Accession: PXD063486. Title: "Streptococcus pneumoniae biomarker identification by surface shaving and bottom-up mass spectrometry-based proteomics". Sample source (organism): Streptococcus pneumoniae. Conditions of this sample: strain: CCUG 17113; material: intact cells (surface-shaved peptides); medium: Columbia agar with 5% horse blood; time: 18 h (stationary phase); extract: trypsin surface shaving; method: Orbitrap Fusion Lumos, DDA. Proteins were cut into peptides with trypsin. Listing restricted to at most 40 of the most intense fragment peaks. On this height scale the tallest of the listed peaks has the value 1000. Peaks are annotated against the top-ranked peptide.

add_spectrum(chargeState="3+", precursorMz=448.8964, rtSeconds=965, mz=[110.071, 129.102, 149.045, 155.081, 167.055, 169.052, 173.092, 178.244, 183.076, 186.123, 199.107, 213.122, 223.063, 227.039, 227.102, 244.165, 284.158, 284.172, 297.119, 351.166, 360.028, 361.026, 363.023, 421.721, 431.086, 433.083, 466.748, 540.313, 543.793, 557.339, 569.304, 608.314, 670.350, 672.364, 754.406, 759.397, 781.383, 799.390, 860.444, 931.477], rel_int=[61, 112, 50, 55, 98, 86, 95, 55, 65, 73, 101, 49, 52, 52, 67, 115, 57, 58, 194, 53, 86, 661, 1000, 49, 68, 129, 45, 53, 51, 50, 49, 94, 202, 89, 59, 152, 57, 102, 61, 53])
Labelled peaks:
y2 +PK 244.165
y5 +QGK 557.339
y6 +D 672.364
y7 +S 759.397
y8 +T 860.444
y9 +A 931.477
y12^2 +ANV 608.314
y1-18 129.102
y5-17 540.313
y8-18^2 421.721
b2-18 183.076
b3-18 297.119
a2 173.092
Top hit: EANVATSDQGKPK
Confidence: very high, 99%
Mods: none
Explained intensity: 25%
Cleavages seen: 7 of 12